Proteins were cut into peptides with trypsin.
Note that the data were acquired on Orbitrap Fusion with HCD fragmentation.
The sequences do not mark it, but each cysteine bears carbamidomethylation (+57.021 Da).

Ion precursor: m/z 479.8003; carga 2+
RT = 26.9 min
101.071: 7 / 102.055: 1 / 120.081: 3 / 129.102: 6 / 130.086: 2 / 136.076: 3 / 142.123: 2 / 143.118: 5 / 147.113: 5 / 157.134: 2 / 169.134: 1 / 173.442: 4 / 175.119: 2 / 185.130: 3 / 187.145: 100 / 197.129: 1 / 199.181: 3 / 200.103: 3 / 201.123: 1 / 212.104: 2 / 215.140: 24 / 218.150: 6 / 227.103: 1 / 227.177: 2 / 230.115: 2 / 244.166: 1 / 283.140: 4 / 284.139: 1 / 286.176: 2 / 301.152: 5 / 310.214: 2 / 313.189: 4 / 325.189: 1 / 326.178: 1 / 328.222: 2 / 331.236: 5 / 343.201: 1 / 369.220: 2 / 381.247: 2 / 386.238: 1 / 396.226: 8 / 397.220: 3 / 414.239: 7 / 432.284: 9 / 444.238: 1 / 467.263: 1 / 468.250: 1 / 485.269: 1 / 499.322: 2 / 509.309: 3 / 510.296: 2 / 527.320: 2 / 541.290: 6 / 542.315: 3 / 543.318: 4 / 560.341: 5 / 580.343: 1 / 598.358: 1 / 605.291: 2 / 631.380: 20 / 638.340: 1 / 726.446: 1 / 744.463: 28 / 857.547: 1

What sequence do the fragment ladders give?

The precursor's neutral mass is 957.586 Da, given m/z 479.8003 and charge 2+.

The y series goes from the C-terminus, and its starting value is water plus a proton (19.018):
y1 147.113: +128.095 = K
y2 218.150: +71.037 = A
y3 331.236: +113.086 = L/I
y4 432.284: +101.048 = T
y5 560.341: +128.057 = Q
y6 631.380: +71.039 = A
y7 744.463: +113.083 = L/I
y8 857.547: +113.084 = L/I
Gap between the last y ion and the whole peptide (MH+): 101.05 = T

Take a proton (1.007) as the start and read the b series from the N-terminus:
b2 215.140: +214.133 = maybe L/I + T; order not shown
b3 328.222: +113.082 = L/I
b5 527.320: +199.098 = maybe A + Q; order not shown

Answer: the peptide is TLLAQTLAK, with calculated mass 957.586 Da. The steps do not tell L from I, so the letters chosen there are not shown by the ladders.

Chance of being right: 99%
Peaks accounted for: 101.071: immonium Q, 129.102: y1-H2O, 130.086: y1-NH3, 147.113: y1, 157.134: internal LA-CO, 185.130: internal LA, 187.145: a2, 197.129: b2-H2O, 199.181: internal LL-CO, 200.103: internal AQ, 201.123: y2-NH3, 212.104: internal QT-H2O, 215.140: b2, 218.150: y2, 227.177: internal LL, 230.115: internal QT, 283.140: internal AQT-H2O, 286.176: internal TLA, 301.152: internal AQT, 310.214: b3-H2O, 313.189: internal LAQ, 325.189: internal QTL-H2O, 328.222: b3, 331.236: y3, 343.201: internal QTL, 381.247: b4-H2O, 414.239: internal LAQT, 432.284: y4, 499.322: a5, 509.309: b5-H2O, 510.296: b5-NH3, 527.320: b5, 543.318: y5-NH3, 560.341: y5, 631.380: y6, 726.446: y7-H2O, 744.463: y7, 857.547: y8